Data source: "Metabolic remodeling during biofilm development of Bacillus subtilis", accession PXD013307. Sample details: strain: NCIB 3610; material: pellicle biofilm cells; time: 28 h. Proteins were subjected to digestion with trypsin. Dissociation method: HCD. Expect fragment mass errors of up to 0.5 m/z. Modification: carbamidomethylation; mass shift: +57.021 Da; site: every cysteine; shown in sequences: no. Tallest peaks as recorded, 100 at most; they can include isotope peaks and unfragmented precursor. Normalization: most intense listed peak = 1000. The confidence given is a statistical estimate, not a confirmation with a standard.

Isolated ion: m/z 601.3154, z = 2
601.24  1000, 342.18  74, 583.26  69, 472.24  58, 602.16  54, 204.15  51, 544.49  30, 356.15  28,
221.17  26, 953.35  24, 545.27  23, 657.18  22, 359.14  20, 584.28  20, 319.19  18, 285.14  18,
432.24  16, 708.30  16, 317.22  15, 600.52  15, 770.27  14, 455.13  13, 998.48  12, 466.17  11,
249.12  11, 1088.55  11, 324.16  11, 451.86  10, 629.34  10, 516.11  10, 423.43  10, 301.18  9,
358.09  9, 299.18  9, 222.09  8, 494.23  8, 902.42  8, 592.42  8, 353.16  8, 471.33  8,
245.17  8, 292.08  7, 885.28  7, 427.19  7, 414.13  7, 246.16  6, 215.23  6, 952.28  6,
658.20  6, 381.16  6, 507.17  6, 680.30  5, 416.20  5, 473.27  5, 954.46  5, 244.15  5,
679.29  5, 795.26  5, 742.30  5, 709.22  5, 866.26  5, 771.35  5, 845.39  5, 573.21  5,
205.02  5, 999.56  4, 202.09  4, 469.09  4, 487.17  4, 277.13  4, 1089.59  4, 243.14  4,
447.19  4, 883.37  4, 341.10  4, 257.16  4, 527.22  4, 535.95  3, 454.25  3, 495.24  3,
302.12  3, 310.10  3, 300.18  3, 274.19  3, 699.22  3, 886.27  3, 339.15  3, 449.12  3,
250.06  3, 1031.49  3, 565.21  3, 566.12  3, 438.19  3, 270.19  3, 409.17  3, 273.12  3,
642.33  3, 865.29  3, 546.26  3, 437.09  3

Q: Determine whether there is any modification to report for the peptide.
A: Modifications to report: none.

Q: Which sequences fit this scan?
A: IGEGHYILDGK
Chance of being right: 99%

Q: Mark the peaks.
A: 204.15: y2, 319.19: y3, 432.24: y4, 708.30: y6, 845.39: y7, 423.43: y7++, 902.42: y8, 451.86: y8++, 1031.49: y9, 1088.55: y10, 494.23: b5, 657.18: b6, 770.27: b7, 883.37: b8, 998.48: b9, 301.18: y3-H2O, 527.22: y5-H2O, 339.15: b4-H2O, 592.42: prec-H2O++, 495.24: b5 isotope, 658.20: b6 isotope, 709.22: y6 isotope, 771.35: b7 isotope, 999.56: b9 isotope, 1089.59: y10 isotope

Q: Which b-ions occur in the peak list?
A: b5, b6, b7, b8 and b9.

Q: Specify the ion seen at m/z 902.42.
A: m/z 902.42 is labelled y8, which refers to the last 8 residues (GHYILDGK), charge 1+.

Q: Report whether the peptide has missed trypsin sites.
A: No, none.

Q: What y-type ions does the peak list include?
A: y2, y3, y4, y6, y7, y8, y9 and y10.